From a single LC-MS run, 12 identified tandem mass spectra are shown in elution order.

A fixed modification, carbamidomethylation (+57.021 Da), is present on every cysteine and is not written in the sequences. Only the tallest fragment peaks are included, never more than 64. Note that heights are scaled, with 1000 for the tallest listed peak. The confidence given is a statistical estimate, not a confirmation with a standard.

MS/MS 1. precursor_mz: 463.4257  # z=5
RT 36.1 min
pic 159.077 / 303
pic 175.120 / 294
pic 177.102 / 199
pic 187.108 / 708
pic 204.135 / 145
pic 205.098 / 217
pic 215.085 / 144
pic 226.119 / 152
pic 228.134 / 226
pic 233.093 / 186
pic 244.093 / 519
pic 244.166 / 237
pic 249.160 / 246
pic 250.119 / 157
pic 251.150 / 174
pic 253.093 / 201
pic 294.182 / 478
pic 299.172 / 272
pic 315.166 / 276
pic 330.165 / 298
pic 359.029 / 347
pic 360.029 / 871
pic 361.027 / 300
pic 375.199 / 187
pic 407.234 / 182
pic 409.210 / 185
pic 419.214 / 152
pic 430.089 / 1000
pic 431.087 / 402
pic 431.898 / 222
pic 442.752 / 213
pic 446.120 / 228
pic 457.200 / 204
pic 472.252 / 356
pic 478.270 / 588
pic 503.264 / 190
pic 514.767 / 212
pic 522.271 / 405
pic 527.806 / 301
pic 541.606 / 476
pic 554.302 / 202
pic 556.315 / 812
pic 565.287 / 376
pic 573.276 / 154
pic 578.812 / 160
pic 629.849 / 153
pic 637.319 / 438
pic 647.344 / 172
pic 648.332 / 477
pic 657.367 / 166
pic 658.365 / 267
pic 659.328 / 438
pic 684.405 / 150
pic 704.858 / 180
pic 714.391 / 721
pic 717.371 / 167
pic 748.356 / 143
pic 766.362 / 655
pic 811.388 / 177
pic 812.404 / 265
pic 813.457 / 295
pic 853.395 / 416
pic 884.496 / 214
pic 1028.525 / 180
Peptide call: AGDVNYADVDHKGGGVVHFNNK [99%]
Modifications: none; Mass error: -0.6 ppm; Bond coverage: 12 of 21; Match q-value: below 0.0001; Protein match: RRM domain-containing protein (Esi_0053_0089, D8LPT5); Organism: Ectocarpus siliculosus; Measured neutral mass: 2312.092 Da; Residues the ladder does not order: A1-D3, V4-N5, G13-V17, N20-K22
Labelled peaks: b3 (244.09); y5 2+ (330.17); y3 (375.20); y12 3+ (431.90); b5 (457.20); y14 3+ (503.26); y10 2+ (514.77); y4 (522.27); y15 3+ (541.61); y16 3+ (565.29); y11 2+ (578.81); y12 2+ (647.34); y5 (659.33); y13 2+ (704.86); y10 (1028.53)
Further peaks fit a co-eluting peptide: AGFGVAAVGGKPAER [z=3] - y1 (175.12); y4 (472.25); y6 (657.37); y7 (714.39); y8 (813.46); y9 (884.50)

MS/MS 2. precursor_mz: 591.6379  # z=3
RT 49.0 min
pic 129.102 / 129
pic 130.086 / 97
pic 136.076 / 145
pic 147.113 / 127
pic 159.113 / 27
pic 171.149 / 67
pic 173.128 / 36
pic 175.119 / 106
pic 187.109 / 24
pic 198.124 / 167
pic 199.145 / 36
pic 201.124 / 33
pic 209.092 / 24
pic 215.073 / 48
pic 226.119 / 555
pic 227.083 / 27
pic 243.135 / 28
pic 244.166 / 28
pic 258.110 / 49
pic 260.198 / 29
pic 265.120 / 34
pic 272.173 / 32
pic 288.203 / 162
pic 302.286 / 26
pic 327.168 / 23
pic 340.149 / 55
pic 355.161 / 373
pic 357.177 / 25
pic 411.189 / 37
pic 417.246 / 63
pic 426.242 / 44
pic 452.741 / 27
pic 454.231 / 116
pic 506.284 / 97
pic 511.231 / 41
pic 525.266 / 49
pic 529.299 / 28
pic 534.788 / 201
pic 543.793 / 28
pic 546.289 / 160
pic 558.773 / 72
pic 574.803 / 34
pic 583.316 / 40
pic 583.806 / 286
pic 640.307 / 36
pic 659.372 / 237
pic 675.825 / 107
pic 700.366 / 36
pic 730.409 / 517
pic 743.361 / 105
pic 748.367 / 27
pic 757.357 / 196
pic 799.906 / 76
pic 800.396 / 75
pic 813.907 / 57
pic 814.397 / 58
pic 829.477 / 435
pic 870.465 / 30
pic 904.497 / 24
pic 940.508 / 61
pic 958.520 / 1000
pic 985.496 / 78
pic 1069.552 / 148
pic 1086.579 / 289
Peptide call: SLRFEDRPDYAYLK [90%]
Modifications: none; Mass error: +1.4 ppm; Bond coverage: 8 of 13; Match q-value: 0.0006; Protein match: Casein kinase I (CK, D7FMN1); Organism: Ectocarpus siliculosus; Measured neutral mass: 1771.892 Da; Residues the ladder does not order: S1-L2, R3-D6, P8-D9
Labelled peaks: y1-H2O (129.10); y1-NH3 (130.09); imm. Y (136.08); y1 (147.11); a2 (173.13); b2 (201.12); y2 (260.20); b7 2+ (452.74); b9 2+ (558.77); b10 2+ (640.31); b11 2+ (675.83); b6 (748.37); b12 2+ (757.36); b13 2+ (813.91)

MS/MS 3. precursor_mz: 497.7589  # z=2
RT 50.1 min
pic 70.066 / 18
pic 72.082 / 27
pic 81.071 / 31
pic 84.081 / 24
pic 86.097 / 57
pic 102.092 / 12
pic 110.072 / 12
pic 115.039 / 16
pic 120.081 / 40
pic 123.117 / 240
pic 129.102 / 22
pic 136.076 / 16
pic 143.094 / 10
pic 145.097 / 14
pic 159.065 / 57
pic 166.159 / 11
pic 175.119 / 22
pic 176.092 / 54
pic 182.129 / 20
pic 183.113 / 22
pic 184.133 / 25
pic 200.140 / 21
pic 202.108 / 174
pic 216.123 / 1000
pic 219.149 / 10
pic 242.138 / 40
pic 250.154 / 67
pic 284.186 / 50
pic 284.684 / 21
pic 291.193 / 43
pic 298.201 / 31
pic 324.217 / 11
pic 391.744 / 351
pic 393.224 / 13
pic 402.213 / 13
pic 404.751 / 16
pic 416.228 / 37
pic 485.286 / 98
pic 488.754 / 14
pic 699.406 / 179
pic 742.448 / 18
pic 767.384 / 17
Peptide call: QVSTWFAR [90%]
Modifications: none; Mass error: +0.0 ppm; Bond coverage: 3 of 7; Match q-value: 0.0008; Protein match: Arrestin-like N-terminal domain-containing protein (Esi_0309_0039, D7FWP5); Organism: Ectocarpus siliculosus; Measured neutral mass: 993.503 Da; Residues the ladder does not order: Q1-V2, S3-W5, F6-A7
Labelled peaks: imm. V (72.08); imm. F (120.08); y1 (175.12); a2 (200.14); y3 (393.22); parent-H2O 2+ (488.75); y6 (767.38)

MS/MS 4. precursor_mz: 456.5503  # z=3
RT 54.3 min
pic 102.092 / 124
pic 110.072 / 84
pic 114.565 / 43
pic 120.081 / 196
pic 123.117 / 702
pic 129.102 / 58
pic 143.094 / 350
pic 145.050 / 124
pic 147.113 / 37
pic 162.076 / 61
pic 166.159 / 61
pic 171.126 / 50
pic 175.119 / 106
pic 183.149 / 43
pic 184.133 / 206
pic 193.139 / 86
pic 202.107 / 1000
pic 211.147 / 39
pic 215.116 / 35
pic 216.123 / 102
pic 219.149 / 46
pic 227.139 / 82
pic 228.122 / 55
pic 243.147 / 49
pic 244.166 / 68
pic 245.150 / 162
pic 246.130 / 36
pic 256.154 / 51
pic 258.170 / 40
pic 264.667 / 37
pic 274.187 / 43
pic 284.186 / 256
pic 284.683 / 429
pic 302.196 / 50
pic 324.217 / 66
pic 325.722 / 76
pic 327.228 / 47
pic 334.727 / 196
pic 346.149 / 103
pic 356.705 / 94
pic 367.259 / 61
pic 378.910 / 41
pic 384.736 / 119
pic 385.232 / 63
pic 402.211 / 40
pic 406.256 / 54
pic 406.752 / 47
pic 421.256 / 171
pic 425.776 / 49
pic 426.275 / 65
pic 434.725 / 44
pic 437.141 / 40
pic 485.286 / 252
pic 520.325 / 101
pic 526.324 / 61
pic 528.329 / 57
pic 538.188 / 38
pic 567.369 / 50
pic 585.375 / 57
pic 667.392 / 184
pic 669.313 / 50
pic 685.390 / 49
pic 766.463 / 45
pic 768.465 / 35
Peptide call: M(+15.99)SDDHVFVFVR [90%]
Modifications: oxidation on M1; Mass error: -3.6 ppm; Bond coverage: 6 of 10; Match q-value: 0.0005; Protein match: Plastid lipid-associated protein/fibrillin conserved domain-containing protein (Esi_0077_0002, D8LSU5); Organism: Ectocarpus siliculosus; Measured neutral mass: 1366.629 Da; Residues the ladder does not order: M1-H5
Labelled peaks: imm. H (110.07); imm. F (120.08); y1 (175.12); y2 (274.19); y3 (421.26); y4 (520.33); b5-CH4SO (538.19); y5 (667.39); y6 (766.46)

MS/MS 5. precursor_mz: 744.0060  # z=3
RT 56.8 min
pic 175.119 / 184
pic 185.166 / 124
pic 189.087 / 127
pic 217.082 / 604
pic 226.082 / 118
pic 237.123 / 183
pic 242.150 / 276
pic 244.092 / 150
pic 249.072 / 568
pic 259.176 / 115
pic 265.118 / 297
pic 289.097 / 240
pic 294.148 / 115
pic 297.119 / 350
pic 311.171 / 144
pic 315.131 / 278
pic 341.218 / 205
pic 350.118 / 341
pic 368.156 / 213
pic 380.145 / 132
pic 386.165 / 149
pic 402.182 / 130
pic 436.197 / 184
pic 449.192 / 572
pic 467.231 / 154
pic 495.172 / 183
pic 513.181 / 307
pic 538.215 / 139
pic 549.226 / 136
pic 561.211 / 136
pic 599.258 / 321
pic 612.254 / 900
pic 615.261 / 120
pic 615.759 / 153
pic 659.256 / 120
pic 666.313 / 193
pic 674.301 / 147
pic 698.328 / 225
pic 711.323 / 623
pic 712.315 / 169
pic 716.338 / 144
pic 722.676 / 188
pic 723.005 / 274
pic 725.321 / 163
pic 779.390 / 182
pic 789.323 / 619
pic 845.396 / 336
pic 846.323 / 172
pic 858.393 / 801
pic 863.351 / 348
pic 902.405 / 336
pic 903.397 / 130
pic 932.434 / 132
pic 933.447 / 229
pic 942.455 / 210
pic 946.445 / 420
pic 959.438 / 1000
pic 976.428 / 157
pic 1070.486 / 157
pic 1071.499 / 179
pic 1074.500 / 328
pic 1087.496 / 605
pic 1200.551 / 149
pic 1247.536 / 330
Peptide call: HM(+15.99)EFLDIQEEYIKDEM(+15.99)K [90%]
Modifications: oxidation on M2 and oxidation on M16; Mass error: -0.4 ppm; Bond coverage: 11 of 16; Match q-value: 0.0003; Protein match: AAA+ ATPase domain-containing protein (Esi_0079_0040, D7G6R8); Organism: Ectocarpus siliculosus; Measured neutral mass: 2228.996 Da; Residues the ladder does not order: H1-F4, D14-E15, M16-K17
Labelled peaks: y2 (294.15); b6-H2O 2+ (386.17); y4 (538.22); b4 (561.21); y5 (666.31); b5 (674.30); parent-CH4SO 3+ (722.68); parent-CH4SO 3+ isotope (723.01); b6-CH4SO (725.32); y6 (779.39); b6 (789.32); b7 (902.41); y7 (942.46); y8 (1071.50); y9 (1200.55)

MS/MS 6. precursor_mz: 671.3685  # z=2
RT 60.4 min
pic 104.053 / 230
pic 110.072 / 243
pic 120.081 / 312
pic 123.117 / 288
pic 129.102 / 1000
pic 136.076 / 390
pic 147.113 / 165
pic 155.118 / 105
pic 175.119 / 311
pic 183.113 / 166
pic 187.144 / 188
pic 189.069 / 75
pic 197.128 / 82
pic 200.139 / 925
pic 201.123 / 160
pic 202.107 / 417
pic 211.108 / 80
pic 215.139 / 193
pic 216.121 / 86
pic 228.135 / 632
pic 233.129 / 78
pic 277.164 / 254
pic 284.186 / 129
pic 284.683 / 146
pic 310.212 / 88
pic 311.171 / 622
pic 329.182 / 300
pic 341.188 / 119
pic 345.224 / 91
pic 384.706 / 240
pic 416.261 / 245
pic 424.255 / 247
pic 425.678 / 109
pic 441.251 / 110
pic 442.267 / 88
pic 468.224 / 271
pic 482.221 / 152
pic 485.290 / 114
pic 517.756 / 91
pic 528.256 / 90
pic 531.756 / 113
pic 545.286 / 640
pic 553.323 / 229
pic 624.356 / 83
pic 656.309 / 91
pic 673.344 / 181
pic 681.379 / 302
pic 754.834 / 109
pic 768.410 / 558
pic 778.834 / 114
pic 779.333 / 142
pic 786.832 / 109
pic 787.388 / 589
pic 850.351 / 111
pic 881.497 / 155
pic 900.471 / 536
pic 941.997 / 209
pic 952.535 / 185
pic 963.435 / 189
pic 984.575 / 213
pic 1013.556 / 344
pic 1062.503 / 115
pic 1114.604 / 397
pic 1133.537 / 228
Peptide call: NLTLLNQPCIR [99%]
Modifications: only the fixed ones; Mass error: -0.8 ppm; Bond coverage: 7 of 10; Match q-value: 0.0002; Protein match: Multifunctional fusion protein (tsf, D1J791); Organism: Ectocarpus siliculosus; Measured neutral mass: 1340.722 Da; Residues the ladder does not order: N1-L2, P8-I10
Labelled peaks: y1 (175.12); a2 (200.14); b2-NH3 (211.11); b2 (228.14); b3-H2O (311.17); b3 (329.18); b4-H2O (424.26); b4 (442.27); y4-NH3 (528.26); y4 (545.29); y5 (673.34); y6 (787.39); y7 (900.47); y8 (1013.56); y9 (1114.60)

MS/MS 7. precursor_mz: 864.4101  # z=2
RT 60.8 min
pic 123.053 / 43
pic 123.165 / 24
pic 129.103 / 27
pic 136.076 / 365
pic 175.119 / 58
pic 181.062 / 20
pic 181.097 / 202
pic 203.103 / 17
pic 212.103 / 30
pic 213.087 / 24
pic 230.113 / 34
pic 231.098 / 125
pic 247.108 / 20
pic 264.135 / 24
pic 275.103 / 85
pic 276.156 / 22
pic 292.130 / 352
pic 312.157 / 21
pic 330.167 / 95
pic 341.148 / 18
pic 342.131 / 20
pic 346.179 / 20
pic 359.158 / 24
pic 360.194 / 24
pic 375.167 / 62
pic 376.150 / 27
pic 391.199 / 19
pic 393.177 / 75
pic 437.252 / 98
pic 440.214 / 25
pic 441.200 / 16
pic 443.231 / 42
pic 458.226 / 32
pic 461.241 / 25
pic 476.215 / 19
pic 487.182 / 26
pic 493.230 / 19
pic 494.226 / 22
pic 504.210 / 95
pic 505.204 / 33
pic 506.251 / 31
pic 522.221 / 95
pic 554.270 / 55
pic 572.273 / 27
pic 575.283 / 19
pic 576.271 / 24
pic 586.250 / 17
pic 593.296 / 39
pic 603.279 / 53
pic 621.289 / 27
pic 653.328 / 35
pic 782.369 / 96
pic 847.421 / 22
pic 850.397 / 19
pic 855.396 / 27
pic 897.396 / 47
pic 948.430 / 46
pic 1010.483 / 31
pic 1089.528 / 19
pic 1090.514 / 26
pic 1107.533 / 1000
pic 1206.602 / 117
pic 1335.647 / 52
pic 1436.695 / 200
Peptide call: YQTEVPLDETDYVR [99%]
Modifications: none; Mass error: +0.4 ppm; Bond coverage: 10 of 13; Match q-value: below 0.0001; Protein match: Imm downregulated 15 (Esi_0008_0225, D7G761); Organism: Ectocarpus siliculosus; Measured neutral mass: 1726.806 Da; Residues the ladder does not order: Y1-Q2, T10-D11, Y12-V13
Labelled peaks: imm. Y (136.08); y1 (175.12); internal TE-CO (203.10); internal QT-H2O (212.10); internal TE-H2O (213.09); internal QT (230.11); internal TE (231.10); a2 (264.14); b2-NH3 (275.10); b2 (292.13); internal TEV-H2O (312.16); internal TEV (330.17); internal QTE-H2O (341.15); internal QTE (359.16); b3-H2O (375.17); b3-NH3 (376.15); b3 (393.18); y3 (437.25); internal QTEV (458.23); a4 (494.23); b4-H2O (504.21); b4 (522.22); y9 2+ (554.27); a5 (593.30); b5-H2O (603.28); b5 (621.29); y5 (653.33); y6 (782.37); y7 (897.40); y8 (1010.48); y9-H2O (1089.53); y9-NH3 (1090.51); y9 (1107.53); y10 (1206.60); y11 (1335.65); y12 (1436.70)

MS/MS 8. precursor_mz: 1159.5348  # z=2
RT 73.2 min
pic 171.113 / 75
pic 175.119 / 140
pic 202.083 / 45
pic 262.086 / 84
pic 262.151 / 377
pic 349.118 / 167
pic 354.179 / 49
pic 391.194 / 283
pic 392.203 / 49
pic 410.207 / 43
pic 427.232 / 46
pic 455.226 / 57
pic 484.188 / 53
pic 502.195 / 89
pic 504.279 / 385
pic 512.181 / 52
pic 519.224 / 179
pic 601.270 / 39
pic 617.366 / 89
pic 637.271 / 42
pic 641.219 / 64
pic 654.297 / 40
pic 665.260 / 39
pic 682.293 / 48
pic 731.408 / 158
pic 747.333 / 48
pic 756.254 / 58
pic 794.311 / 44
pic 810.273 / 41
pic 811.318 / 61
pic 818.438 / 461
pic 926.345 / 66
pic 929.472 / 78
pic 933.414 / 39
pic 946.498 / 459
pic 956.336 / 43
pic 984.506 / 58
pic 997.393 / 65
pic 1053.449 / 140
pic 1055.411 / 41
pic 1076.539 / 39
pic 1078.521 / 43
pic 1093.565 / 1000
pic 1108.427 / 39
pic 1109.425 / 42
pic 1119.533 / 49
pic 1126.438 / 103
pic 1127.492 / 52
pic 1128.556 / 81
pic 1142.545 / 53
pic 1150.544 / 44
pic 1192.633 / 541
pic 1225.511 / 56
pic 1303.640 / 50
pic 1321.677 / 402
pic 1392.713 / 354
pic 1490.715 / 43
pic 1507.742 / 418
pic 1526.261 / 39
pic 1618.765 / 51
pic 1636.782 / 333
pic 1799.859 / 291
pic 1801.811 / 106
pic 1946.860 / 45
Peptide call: AVSNM(+15.99)YEDAEVFQSNILESR [99%]
Modifications: oxidation on M5; Mass error: +0.8 ppm; Bond coverage: 16 of 19; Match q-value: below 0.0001; Protein match: Eukaryotic translation initiation factor 3 subunit A (EIF3a, D7FZL6); Organism: Ectocarpus siliculosus; Measured neutral mass: 2317.055 Da; Residues the ladder does not order: A1-V2, S3-M5
Labelled peaks: b2 (171.11); y1 (175.12); internal SN (202.08); internal NM(+15.99) (262.09); y2 (262.15); internal SNM(+15.99) (349.12); b4-H2O (354.18); y3 (391.19); b5-CH4SO (455.23); b5-NH3 (502.20); y4 (504.28); internal SNM(+15.99)Y (512.18); b5 (519.22); y5 (617.37); a6 (654.30); b6-NH3 (665.26); b6 (682.29); y6 (731.41); b7-CH4SO (747.33); b7-NH3 (794.31); y7 (818.44); y8-NH3 (929.47); y8 (946.50); b9 (997.39); y9-NH3 (1076.54); y9 (1093.57); b10-H2O (1108.43); b10-H2O isotope (1109.43); b10 (1126.44); y10 (1192.63); b11 (1225.51); y11 (1321.68); y12 (1392.71); y13-NH3 (1490.72); y13 (1507.74); y14-H2O (1618.77); y14 (1636.78); y15 (1799.86)

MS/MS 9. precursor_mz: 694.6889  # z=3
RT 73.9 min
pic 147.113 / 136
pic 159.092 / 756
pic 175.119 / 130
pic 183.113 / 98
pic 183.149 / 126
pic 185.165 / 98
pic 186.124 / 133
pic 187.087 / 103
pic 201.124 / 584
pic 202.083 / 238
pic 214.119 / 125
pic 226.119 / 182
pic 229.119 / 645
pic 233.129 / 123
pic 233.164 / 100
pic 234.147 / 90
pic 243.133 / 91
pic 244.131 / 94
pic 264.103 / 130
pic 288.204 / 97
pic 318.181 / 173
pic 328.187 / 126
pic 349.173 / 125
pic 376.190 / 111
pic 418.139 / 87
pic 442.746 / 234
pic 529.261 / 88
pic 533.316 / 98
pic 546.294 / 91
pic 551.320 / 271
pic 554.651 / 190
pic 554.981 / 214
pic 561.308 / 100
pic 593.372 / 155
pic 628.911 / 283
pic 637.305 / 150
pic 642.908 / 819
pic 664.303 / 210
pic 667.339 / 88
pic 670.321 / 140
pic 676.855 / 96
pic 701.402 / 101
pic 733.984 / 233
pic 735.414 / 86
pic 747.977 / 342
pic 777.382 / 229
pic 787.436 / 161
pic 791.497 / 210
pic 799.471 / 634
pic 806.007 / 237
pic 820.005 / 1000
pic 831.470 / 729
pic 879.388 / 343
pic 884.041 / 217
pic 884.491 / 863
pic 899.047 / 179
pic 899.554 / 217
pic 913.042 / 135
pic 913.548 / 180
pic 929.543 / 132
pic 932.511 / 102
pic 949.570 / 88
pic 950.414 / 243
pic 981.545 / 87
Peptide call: DLVNSPPNM(+15.99)LTPGALADAAAK [90%]
Modifications: oxidation on M9; Mass error: -0.7 ppm; Bond coverage: 7 of 20; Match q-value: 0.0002; Protein match: Leucyl aminopeptidase (Esi_0355_0015, D7FZ52); Organism: Ectocarpus siliculosus; Measured neutral mass: 2081.045 Da; Residues the ladder does not order: D1-L2, N4-S5, P6-T11, G13-L15, A16-A20
Labelled peaks: y1 (147.11); a2 (201.12); b2 (229.12); b3 (328.19); y10 2+ (442.75); b5 (529.26); y6 (546.29); y9 (787.44); y10 (884.49)

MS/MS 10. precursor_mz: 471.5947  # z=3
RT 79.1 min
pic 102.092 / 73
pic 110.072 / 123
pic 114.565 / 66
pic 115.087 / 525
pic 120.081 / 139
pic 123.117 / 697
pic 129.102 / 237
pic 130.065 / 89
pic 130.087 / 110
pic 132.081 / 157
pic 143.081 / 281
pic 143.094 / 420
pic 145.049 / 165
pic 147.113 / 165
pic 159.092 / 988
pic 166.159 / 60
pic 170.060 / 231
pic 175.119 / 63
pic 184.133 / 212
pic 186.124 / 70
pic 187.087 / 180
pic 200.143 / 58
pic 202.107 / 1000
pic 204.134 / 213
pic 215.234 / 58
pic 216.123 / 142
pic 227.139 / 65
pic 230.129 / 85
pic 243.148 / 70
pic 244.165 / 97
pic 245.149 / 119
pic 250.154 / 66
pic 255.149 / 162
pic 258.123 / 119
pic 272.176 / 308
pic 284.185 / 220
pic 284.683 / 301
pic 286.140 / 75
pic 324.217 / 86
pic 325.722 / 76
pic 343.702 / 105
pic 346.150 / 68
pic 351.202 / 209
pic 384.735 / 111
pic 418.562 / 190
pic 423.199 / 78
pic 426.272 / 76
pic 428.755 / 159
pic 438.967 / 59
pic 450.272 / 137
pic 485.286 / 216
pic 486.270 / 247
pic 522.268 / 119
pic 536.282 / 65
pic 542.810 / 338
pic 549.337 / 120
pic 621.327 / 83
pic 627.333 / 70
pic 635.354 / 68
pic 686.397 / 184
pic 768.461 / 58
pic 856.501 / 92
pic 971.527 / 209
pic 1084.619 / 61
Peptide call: AAWLDGLHVVFGK [99%]
Modifications: none; Mass error: +0.7 ppm; Bond coverage: 10 of 12; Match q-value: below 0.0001; Protein match: Peptidyl-prolyl cis-trans isomerase (Esi_0037_0010, D8LLJ7); Organism: Ectocarpus siliculosus; Measured neutral mass: 1411.762 Da; Residues the ladder does not order: G6-L7
Labelled peaks: imm. H (110.07); a2 (115.09); imm. F (120.08); y1-H2O (129.10); y1-NH3 (130.09); b2 (143.08); y1 (147.11); imm. W (159.09); y2-H2O (186.12); y2 (204.13); internal LDG (286.14); y6 2+ (343.70); y3 (351.20); internal DGLH (423.20); y8 2+ (428.76); y4 (450.27); y9 2+ (486.27); y10 2+ (542.81); y5 (549.34); y11-NH3 2+ (627.33); y6 (686.40); y8 (856.50); y9 (971.53); y10 (1084.62)

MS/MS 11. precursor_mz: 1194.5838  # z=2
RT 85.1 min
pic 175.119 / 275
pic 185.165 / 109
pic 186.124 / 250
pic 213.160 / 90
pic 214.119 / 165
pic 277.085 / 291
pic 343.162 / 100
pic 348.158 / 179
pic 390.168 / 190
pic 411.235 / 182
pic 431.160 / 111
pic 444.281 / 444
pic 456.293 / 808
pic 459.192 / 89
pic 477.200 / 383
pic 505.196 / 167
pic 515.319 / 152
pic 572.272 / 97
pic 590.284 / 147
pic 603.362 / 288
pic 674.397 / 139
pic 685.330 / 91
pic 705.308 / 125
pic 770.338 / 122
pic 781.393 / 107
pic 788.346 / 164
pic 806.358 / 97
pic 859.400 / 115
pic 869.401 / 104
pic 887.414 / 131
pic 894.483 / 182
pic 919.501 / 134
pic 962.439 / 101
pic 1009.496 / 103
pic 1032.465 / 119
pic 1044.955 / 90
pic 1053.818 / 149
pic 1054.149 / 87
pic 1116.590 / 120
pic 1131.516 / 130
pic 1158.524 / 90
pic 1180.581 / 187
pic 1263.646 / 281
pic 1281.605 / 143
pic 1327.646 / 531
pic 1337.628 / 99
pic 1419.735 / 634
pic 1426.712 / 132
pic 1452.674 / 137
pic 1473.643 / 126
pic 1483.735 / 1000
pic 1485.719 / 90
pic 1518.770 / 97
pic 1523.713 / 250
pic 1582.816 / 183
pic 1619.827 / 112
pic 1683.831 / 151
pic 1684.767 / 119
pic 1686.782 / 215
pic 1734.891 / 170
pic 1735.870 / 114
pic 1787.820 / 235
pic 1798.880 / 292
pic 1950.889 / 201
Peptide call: TVM(+15.99)EIDTVGVFNM(+15.99)SSAAFPALR [99%]
Modifications: oxidation on M3 and oxidation on M13; Mass error: +1.2 ppm; Bond coverage: 14 of 21; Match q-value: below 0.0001; Protein match: 2,4-dienoyl-CoA reductase [(3E)-enoyl-CoA-producing] (DECR, D8LGG4); Organism: Ectocarpus siliculosus; Measured neutral mass: 2387.153 Da; Residues the ladder does not order: T1-M3, N12-M13, S14-A16, P19-L21
Labelled peaks: y1 (175.12); internal M(+15.99)E (277.09); b3 (348.16); internal M(+15.99)EI (390.17); y4 (456.29); b4-H2O (459.19); b4 (477.20); internal M(+15.99)EID (505.20); b5-H2O (572.27); b5 (590.28); y5 (603.36); y6 (674.40); b6 (705.31); b7-H2O (788.35); b7 (806.36); b8-H2O (887.41); y9 (919.50); b9 (962.44); y11 (1180.58); y12-CH4SO (1263.65); y12 (1327.65); y14-CH4SO (1419.74); y13 (1426.71); y14 (1483.74); y15 (1582.82); y17 (1798.88)

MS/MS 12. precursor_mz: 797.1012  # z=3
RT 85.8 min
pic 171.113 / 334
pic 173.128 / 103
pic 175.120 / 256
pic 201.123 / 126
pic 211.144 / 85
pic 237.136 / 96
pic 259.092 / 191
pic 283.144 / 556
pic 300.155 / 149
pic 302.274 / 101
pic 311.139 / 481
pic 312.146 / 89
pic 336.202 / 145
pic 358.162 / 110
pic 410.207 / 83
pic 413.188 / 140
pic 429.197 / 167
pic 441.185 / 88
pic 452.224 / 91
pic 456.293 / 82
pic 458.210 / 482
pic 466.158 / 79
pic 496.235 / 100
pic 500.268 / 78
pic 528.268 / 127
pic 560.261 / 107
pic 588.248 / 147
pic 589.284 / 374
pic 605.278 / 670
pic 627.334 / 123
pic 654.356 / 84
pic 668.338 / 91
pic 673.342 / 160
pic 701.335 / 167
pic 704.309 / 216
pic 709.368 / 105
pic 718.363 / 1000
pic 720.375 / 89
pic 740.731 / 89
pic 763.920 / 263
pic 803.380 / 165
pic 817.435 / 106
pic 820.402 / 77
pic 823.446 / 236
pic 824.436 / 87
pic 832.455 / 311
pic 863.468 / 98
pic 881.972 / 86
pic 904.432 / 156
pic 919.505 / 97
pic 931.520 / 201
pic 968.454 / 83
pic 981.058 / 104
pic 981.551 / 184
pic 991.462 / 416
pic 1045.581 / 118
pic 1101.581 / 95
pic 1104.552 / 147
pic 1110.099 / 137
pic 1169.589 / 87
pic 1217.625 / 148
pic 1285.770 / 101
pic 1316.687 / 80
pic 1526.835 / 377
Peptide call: GIEEVVVHPLVLLSTVDHYNR [99%]
Modifications: none; Mass error: +0.7 ppm; Bond coverage: 17 of 20; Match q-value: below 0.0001; Protein match: MPN domain-containing protein (Esi_0209_0014, D7FQV6); Organism: Ectocarpus siliculosus; Measured neutral mass: 2388.282 Da; Residues the ladder does not order: G1-I2, P9-L10, Y19-N20
Labelled peaks: b2 (171.11); internal LS-CO (173.13); y1 (175.12); internal LS (201.12); internal PL (211.14); internal VH (237.14); internal EE (259.09); b3 (300.16); internal VVH (336.20); internal EEV (358.16); b4 (429.20); y3 (452.22); y8 2+ (496.24); b5 (528.27); y4 (589.28); b6 (627.33); y5 (704.31); y13 2+ (763.92); y6 (803.38); y14-H2O 2+ (823.45); y14 2+ (832.46); b8 (863.47); y15 2+ (881.97); y7 (904.43); y16 2+ (931.52); y17 2+ (981.06); y17 2+ isotope (981.55); y8 (991.46); y18 2+ (1045.58); y19-NH3 2+ (1101.58); y9 (1104.55); y19 2+ (1110.10); y10 (1217.63); b12 (1285.77); y11 (1316.69); y13 (1526.84)

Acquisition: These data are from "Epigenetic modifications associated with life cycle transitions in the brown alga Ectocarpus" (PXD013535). The sample was sourced from Ectocarpus siliculosus. The sample: strain: Ec32; material: histones from isolated nuclei; extract: acid-extracted histones, SDS-PAGE gel band, protease digest. The protein sample was treated with trypsin for digestion. Spectra from Q Exactive HF-X, fragmentation method HCD.